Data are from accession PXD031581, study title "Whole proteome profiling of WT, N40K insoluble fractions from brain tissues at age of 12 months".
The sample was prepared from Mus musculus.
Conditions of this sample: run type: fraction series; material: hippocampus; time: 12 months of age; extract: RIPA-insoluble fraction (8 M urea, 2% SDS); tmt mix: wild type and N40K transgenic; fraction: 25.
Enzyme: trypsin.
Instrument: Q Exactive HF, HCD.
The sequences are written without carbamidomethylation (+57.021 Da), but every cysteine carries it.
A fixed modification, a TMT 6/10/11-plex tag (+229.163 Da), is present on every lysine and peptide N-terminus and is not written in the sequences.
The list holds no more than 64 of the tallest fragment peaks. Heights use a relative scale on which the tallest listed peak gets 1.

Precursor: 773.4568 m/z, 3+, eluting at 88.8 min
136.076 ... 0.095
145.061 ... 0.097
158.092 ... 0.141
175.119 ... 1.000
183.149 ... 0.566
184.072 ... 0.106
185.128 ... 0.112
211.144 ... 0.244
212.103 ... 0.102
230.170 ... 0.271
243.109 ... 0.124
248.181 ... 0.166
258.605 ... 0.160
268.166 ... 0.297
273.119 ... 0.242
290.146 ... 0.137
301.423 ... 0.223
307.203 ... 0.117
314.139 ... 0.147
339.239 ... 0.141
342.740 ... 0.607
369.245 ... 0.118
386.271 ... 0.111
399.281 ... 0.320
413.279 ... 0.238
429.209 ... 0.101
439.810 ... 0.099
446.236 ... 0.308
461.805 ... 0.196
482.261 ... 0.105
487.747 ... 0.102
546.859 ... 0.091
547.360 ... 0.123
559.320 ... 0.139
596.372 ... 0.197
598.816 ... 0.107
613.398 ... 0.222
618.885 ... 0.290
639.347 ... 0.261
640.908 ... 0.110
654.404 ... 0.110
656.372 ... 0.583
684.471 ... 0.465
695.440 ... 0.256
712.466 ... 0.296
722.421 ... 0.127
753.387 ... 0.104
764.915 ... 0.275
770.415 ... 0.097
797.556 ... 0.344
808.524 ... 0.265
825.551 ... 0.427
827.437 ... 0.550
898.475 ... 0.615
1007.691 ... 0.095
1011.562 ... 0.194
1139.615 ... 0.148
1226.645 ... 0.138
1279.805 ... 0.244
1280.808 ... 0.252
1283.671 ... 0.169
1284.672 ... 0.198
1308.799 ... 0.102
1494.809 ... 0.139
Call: RINVLPLGSGAIAGNPLGVDR
Conf.: 99%
Theoretical neutral mass: 2317.3433 Da
Matched intensity: 74%
Cleavages seen: 18 of 20
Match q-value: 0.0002
Species: Mus musculus
Measured neutral mass: 2317.349 Da
Explained peaks: y1 = 175.119; y9 = 898.475; y6 = 656.372; LP-28 internal = 183.149; y8 = 827.437; a4 = 684.471; b5 = 825.551; a5 = 797.556; y4 = 446.236; PLG internal = 268.166; b4 = 712.466; b10^2 = 618.885; cleaved tag = 230.170; b5-17 = 808.524; y6-17 = 639.347; b4-17 = 695.440; LP internal = 211.144; y2-17 = 273.119; b5^2 = 413.279; b3 = 613.398; y14 iso1 = 1284.672; b3-17 = 596.372; b6^2 = 461.805; y10 = 1011.562; y14 = 1283.671; y12 = 1139.615; y1-17 = 158.092; y5 = 559.320; y13 = 1226.645; y2 = 290.146; AGN internal = 243.109; b8^2 iso1 = 547.360; b3^2 = 307.203; AI internal = 185.128; b1 = 386.271; b11^2 = 654.404; PLGVD internal = 482.261; y7-17 = 753.387; NP internal = 212.103; y4-17 = 429.209; GS internal = 145.061; y7 = 770.415; b8^2 = 546.859